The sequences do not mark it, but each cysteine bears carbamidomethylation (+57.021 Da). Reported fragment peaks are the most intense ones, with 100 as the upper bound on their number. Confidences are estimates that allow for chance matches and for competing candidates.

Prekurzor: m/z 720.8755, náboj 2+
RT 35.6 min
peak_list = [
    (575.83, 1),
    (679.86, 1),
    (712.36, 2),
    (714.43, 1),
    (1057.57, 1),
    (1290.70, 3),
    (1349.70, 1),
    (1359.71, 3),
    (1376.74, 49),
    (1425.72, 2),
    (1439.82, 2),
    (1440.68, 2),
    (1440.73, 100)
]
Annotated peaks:
| m/z | ion |
|---|---|
| 714.43 | b6 |
| 1057.57 | y9-CH4SO |
| 712.36 | precursor-NH3²⁺ |
| 1440.73 | precursor |
Likeliest peptide: RYPAIIFEM[Oxidation]ER
ID confidence: tentative
Alternatives: none

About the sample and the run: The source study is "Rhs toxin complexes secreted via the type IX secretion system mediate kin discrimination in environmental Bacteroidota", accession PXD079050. Organism of origin: Chryseobacterium nematophagum. The proteins underwent trypsin digestion. Run on timsTOF HT.